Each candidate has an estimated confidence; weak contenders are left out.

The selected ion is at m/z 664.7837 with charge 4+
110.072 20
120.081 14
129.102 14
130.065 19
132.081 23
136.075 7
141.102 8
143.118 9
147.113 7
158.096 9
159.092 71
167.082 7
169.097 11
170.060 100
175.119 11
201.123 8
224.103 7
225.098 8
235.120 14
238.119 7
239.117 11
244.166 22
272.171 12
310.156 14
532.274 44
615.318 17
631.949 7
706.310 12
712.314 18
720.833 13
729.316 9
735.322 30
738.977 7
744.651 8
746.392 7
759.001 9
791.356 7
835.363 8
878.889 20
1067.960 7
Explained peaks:
y1: 175.119
y2: 272.171
y8++: 532.274
y11++: 720.833
y13++: 835.363
y14++: 878.889
y15+++: 631.949
y18++: 1067.960
y18+++: 712.314
y6-NH3: 746.392
Imm-H: 110.072
Imm-F: 120.081
Imm-W: 159.092
ID: WPAS(+79.97)PGSHSNDDFDNWSTFRPR
Est. probability: 85%
Share of listed intensity explained: 38% | Cleavages seen: 8 of 21 | Species: Homo sapiens | Precursor neutral mass: 2655.106 Da

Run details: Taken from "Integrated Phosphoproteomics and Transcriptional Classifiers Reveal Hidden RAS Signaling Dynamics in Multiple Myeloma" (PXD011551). Taxon: Homo sapiens. Phosphoproteomics of human multiple myeloma cell lines to study RAS-related signaling. Here two lines, MM.1S and AMO-1, are profiled in three biological replicates each, label-free. Sample details: health: multiple myeloma; strain: AMO-1; extract: phosphopeptide enrichment (Fe3+-IMAC). Digestion enzyme: trypsin. Instrument = Q Exactive Plus; fragmentation = HCD.